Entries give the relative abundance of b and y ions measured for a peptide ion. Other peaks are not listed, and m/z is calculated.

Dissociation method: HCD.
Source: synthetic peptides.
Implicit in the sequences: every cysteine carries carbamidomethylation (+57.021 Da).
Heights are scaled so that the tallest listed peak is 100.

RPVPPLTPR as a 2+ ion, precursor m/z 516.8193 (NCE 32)
175.119 25 y(1)
225.645 6 b(4)++
254.161 4 b(2)
272.172 14 y(2)
274.171 8 b(5)++
292.182 1 y(5)++
340.708 36 y(6)++
353.230 12 b(3)
373.219 2 y(3)
381.237 2 b(7)++
438.769 3 y(8)++
450.282 2 b(4)
486.303 19 y(4)
583.356 7 y(5)
660.419 19 b(6)
680.409 45 y(6)
761.467 31 b(7)
779.477 11 y(7)
858.520 4 b(8)
876.530 100 y(8)

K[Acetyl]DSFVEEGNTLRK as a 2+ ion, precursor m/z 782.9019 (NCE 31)
147.113 4 y(1)
286.140 63 b(2)
303.214 7 y(2)
373.172 39 b(3)
517.346 3 y(4)
520.240 15 b(4)
619.309 8 b(5)
640.336 35 y(11)++
688.410 47 y(6)
697.849 4 y(12)++
748.351 3 b(6)
817.453 45 y(7)
946.495 100 y(8)
1045.564 67 y(9)
1192.632 29 y(10)
1279.664 42 y(11)
1394.691 17 y(12)

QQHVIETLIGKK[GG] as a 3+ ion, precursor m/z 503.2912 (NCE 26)
131.081 1 y(1)++
257.124 2 b(2)
261.156 6 y(1)
280.182 14 y(4)++
303.672 3 b(5)++
336.724 5 y(5)++
368.193 9 b(6)++
387.248 4 y(6)++
389.251 18 y(2)
394.183 3 b(3)
418.717 21 b(7)++
446.272 85 y(3)
475.259 24 b(8)++
493.252 8 b(4)
559.356 100 y(4)
606.336 9 b(5)
626.375 7 y(10)++
672.440 18 y(5)
735.378 10 b(6)
773.488 15 y(6)
836.426 27 b(7)
902.531 9 y(7)
949.510 16 b(8)

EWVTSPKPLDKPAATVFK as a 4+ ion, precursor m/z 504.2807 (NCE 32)
147.113 30 y(1)
197.128 4 y(3)++
294.181 29 y(2)
316.129 5 b(2)
367.216 98 y(7)++
393.250 6 y(3)
396.233 11 y(11)+++
431.263 10 y(8)++
438.931 4 y(12)+++
471.282 18 y(13)+++
488.777 4 y(9)++
494.297 12 y(4)
500.292 32 y(14)+++
533.975 51 y(15)+++
545.319 7 y(10)++
565.334 17 y(5)
566.998 44 y(16)+++
593.845 100 y(11)++
623.337 3 b(17)+++
629.024 2 y(17)+++
636.372 25 y(6)
657.893 9 y(12)++
706.419 28 y(13)++
733.424 96 y(7)
749.935 12 y(14)++
800.459 7 y(15)++
861.519 4 y(8)
976.546 10 y(9)
1089.630 2 y(10)
1186.683 11 y(11)

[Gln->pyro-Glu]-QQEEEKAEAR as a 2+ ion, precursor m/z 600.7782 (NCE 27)
175.119 15 y(1)
240.098 30 b(2)
246.156 100 y(2)
287.669 3 y(5)++
352.190 7 y(6)++
369.140 30 b(3)
375.199 27 y(3)
416.712 20 y(7)++
446.236 59 y(4)
481.233 23 y(8)++
498.183 23 b(4)
574.331 48 y(5)
627.226 9 b(5)
703.373 40 y(6)
755.321 2 b(6)
826.358 11 b(7)
832.416 16 y(7)
955.400 48 b(8)
961.458 9 y(8)
1026.438 4 b(9)

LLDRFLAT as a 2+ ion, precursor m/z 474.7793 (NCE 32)
120.066 79 y(1)
191.103 23 y(2)
227.175 11 b(2)
323.190 5 b(5)++
498.303 19 b(4)
607.356 13 y(5)
645.372 41 b(5)
722.383 100 y(6)
758.456 61 b(6)
829.493 46 b(7)
835.467 55 y(7)

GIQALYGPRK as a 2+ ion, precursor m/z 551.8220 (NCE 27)
147.113 5 y(1)
171.113 26 b(2)
299.171 51 b(3)
367.221 3 y(6)++
370.208 44 b(4)
400.267 9 y(3)
402.740 3 y(7)++
457.288 58 y(4)
466.769 69 y(8)++
483.293 17 b(5)
620.352 100 y(5)
646.356 9 b(6)
703.377 2 b(7)
733.436 51 y(6)
804.473 79 y(7)
932.531 43 y(8)
956.531 3 b(9)

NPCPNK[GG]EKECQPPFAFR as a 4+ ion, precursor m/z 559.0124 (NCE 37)
175.119 16 y(1)
212.103 7 b(2)
319.176 11 y(5)++
322.187 6 y(2)
367.703 21 y(6)++
372.134 11 b(3)
393.224 24 y(3)
469.186 2 b(4)
540.293 39 y(4)
565.252 2 b(13)+++
606.277 3 b(9)++
614.275 2 b(14)+++
637.346 100 y(5)
686.293 5 b(10)++
734.398 35 y(6)
750.322 2 b(11)++
954.410 2 b(7)

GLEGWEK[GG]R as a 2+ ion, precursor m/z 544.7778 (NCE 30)
171.113 47 b(2)
175.119 67 y(1)
300.155 24 b(3)
417.257 27 y(2)
459.725 10 y(6)++
546.299 52 y(3)
789.400 100 y(5)
918.443 70 y(6)

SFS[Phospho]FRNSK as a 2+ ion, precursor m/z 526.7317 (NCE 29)
147.113 54 y(1)
234.145 16 y(2)
235.108 36 b(2)
348.188 12 y(3)
402.106 7 b(3)
409.681 14 y(6)++
504.289 22 y(4)
651.357 100 y(5)
818.356 29 y(6)

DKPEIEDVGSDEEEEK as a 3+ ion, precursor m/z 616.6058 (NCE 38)
147.113 52 y(1)
244.129 21 b(2)
276.155 36 y(2)
341.182 9 b(3)
405.198 25 y(3)
414.193 6 b(7)++
470.225 31 b(4)
534.241 31 y(4)
583.309 29 b(5)
663.283 40 y(5)
712.351 21 b(6)
778.310 44 y(6)
827.378 89 b(7)
865.342 31 y(7)
922.364 100 y(8)
983.468 4 b(9)
1021.432 6 y(9)
1136.459 7 y(10)

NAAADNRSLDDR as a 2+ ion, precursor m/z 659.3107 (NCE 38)
175.119 63 y(1)
186.087 19 b(2)
257.124 10 b(3)
290.146 100 y(2)
405.173 4 y(3)
438.220 44 y(7)++
443.188 2 b(5)
495.734 2 y(8)++
518.257 2 y(4)
531.252 3 y(9)++
566.771 4 y(10)++
572.255 2 b(11)++
602.289 4 y(11)++
605.289 12 y(5)
713.333 2 b(7)
800.365 3 b(8)
913.449 2 b(9)
1028.476 45 b(10)
1143.503 14 b(11)

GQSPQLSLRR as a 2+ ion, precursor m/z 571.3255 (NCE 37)
175.119 100 y(1)
186.087 92 b(2)
273.119 27 b(3)
386.743 4 y(6)++
435.269 85 y(7)++
444.304 4 y(3)
478.785 46 y(8)++
531.336 12 y(4)
542.815 8 y(9)++
644.420 8 y(5)
772.479 4 y(6)
869.532 27 y(7)
956.564 15 y(8)
967.532 19 b(9)

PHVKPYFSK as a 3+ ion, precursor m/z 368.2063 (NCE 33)
147.113 30 y(1)
231.645 6 b(4)++
234.145 52 y(2)
235.119 100 b(2)
280.171 5 b(5)++
321.168 11 y(5)++
334.187 14 b(3)
381.213 41 y(3)
385.216 5 y(6)++
434.750 2 y(7)++
435.237 32 b(7)++
462.282 4 b(4)
503.279 19 y(8)++
544.277 22 y(4)
641.329 52 y(5)
722.398 2 b(6)
769.424 14 y(6)
868.493 4 y(7)